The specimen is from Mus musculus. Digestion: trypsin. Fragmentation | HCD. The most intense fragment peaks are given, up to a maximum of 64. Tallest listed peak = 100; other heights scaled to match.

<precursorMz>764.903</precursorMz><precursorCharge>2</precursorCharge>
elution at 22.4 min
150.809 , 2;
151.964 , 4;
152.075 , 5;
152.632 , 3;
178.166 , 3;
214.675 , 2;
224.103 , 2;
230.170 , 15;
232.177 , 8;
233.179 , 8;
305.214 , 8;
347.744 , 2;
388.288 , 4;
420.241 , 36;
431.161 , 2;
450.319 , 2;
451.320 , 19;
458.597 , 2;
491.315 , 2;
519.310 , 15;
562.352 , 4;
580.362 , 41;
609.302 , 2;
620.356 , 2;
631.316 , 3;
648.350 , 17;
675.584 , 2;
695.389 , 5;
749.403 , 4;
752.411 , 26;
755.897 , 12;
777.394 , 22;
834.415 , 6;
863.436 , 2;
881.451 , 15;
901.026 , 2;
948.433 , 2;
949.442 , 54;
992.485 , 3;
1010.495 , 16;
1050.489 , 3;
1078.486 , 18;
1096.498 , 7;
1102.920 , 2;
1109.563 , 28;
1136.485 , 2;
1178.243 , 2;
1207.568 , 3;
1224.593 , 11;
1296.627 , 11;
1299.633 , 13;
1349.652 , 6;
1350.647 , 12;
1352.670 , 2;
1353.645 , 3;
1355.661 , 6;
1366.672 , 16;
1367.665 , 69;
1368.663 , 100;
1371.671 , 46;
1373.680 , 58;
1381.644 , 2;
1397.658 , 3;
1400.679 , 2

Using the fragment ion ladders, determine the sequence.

The precursor's neutral mass is 1527.791 Da, given m/z 764.903 and charge 2+.

y ladder (C-terminus first), start = water + proton (19.018):
y1 451.320: +432.302 = K(+304.21)
y2 580.362: +129.042 = E
y3 695.389: +115.027 = D
y4 752.411: +57.022 = G
y5 881.451: +129.040 = E
y6 1010.495: +129.044 = E
y7 1109.563: +99.068 = V
Step from the last y ion to MH+: 419.24 = D with the terminal +304.21

The b ladder begins at 1.007 (a proton) and is read from the N-terminus:
b1 420.241: +419.234 = D with the terminal +304.21
b2 519.310: +99.069 = V
b3 648.350: +129.040 = E
b4 777.394: +129.044 = E
b5 834.415: +57.021 = G
b6 949.442: +115.027 = D
b7 1078.486: +129.044 = E
Subtract the last b ion from the whole peptide (MH+, less water): 432.30 = K(+304.21)

This spectrum was matched to (tmtpro)-DVEEGDEK(tmtpro), which has a computed mass of 1527.791 Da.

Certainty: 0.99
Assigned peaks:
- 305.214: tag ion
- 420.241: b1
- 451.320: y1
- 491.315: a2
- 519.310: b2
- 562.352: y2-18
- 580.362: y2
- 620.356: a3
- 648.350: b3
- 695.389: y3
- 749.403: a4
- 752.411: y4
- 755.897: precursor-18^2+
- 777.394: b4
- 834.415: b5
- 863.436: y5-18
- 881.451: y5
- 949.442: b6
- 992.485: y6-18
- 1010.495: y6
- 1050.489: a7
- 1078.486: b7
- 1109.563: y7